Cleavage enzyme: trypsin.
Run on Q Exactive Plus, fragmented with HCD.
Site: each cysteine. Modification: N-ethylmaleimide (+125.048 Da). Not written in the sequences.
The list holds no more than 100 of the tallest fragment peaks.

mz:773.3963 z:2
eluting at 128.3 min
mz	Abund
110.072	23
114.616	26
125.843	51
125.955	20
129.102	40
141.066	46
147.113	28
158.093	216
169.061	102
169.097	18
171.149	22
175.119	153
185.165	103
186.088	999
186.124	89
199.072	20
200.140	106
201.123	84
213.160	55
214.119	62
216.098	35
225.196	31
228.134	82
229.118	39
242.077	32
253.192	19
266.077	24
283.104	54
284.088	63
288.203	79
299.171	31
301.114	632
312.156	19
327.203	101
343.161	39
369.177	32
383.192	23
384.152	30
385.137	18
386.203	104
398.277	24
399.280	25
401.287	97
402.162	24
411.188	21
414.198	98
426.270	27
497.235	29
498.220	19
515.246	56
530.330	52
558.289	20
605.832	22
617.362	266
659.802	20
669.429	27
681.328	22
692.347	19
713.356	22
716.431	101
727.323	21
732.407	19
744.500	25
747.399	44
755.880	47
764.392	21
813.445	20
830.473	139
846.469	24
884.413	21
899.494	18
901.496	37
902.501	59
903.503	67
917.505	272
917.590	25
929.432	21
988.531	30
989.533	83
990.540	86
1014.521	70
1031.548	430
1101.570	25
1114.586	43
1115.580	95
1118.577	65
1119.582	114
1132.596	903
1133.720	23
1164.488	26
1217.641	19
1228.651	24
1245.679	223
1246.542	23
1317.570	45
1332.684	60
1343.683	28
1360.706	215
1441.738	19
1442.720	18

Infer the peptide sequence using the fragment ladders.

Precursor record: m/z 773.3963 | charge 2+ | neutral mass 1544.778 Da.

The y ladder begins at 19.018 (water plus a proton) and is read from the C-terminus:
y1 175.119: +156.101 = R
y2 288.203: +113.084 = L/I
y3 401.287: +113.084 = L/I
y4 530.330: +129.043 = E
y5 617.362: +87.032 = S
y6 716.431: +99.069 = V
y7 830.473: +114.042 = N
y8 917.505: +87.032 = S
y9 1031.548: +114.043 = N
y10 1132.596: +101.048 = T
y11 1245.679: +113.083 = L/I
y12 1360.706: +115.027 = D
Whole peptide (MH+) minus the last y ion: 185.08 = maybe A + N, or G + Q; order not shown

For the b series, read from the N-terminus and start from a proton (1.007):
b2 186.088: +185.081 = maybe A + N, or G + Q; order not shown
b3 301.114: +115.026 = D
b4 414.198: +113.084 = L/I
b5 515.246: +101.048 = T
b? 929.432: +414.186 = a gap (residues unknown)

Combined: [185.081]DLTNSNVSELLR. These steps give only the mass of each gap. L stands for leucine or isoleucine, which have the same mass.

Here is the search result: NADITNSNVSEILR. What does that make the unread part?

- NA: calculated 185.080, observed 185.081
Whole peptide: calculated 1544.779 Da, measured 1544.778.

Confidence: 0.99
Interpreted peaks: 175.119: y1 | 288.203: y2 | 401.287: y3 | 530.330: y4 | 617.362: y5 | 716.431: y6 | 830.473: y7 | 917.505: y8 | 1031.548: y9 | 1132.596: y10 | 1245.679: y11 | 1360.706: y12 | 186.088: b2 | 301.114: b3 | 414.198: b4 | 515.246: b5 | 929.432: b9 | 813.445: y7-NH3 | 899.494: y8-H2O | 1014.521: y9-NH3 | 1114.586: y10-H2O | 558.289: y10-NH3^2 | 1228.651: y11-NH3 | 1343.683: y12-NH3 | 169.061: b2-NH3 | 283.104: b3-H2O | 284.088: b3-NH3 | 497.235: b5-H2O | 498.220: b5-NH3 | 158.093: a2 | 386.203: a4 | 764.392: precursor-H2O^2 | 186.124: NV-CO internal | 201.123: DI-CO internal | 214.119: NV internal | 216.098: TN internal | 229.118: DI internal
Probable co-eluting peptide: LVNVESPELQLSSK, 2+, precursor 771.92. Ions: 147.113: y1 | 213.160: b2 | 327.203: b3 | 426.270: b4 | 901.496: y8 | 988.531: y9